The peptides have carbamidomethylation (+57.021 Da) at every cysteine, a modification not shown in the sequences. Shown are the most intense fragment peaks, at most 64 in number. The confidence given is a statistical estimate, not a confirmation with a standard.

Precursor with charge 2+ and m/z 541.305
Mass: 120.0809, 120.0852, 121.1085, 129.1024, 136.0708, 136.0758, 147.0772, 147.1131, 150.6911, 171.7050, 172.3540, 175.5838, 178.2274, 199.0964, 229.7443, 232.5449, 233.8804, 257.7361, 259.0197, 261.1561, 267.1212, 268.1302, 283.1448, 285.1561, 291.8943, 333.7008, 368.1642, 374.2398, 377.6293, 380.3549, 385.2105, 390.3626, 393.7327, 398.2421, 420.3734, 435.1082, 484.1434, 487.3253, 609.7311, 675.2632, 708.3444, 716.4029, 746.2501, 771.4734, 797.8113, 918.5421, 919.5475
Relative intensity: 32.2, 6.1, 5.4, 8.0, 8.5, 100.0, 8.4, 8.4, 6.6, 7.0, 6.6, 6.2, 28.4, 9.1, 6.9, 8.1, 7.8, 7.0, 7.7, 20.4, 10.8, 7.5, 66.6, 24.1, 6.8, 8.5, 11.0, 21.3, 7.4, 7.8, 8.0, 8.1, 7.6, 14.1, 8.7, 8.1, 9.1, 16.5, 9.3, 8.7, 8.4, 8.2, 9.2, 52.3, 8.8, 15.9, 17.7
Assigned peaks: 147.1131 [y1+ +K], 261.1561 [y2+ +N], 374.2398 [y3+ +L], 487.3253 [y4+ +I], 771.4734 [y7+ +GNI], 918.5421 [y8+ +F], 368.1642 [b3+ +YFG], 129.1024 [y1-H2O+], 283.1448 [a2+], 285.1561 [internal-GNI], 398.2421 [internal-GNII], 120.0809 [imm F], 136.0758 [imm Y], 919.5475 [y8+ iso1]
Top hit: YFGNIILNK (confidence 0.99)
Matched intensity: 59%; Cleavages seen: 7 of 8; Organism: Plasmodium berghei; Order not shown by the fragments: N4-I5

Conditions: The material is from Plasmodium berghei ANKA. The study examines how the cGMP-dependent protein kinase PKG controls calcium signals in malaria parasites through its partner protein ICM1. Phosphoproteomic analysis in Plasmodium berghei gametocytes maps a densely phosphorylated ICM1 region whose phosphorylation depends on PKG activity. Conditions of this sample: strain: ANKA. Enzyme used for proteolysis: trypsin. Measured on Orbitrap Fusion Lumos.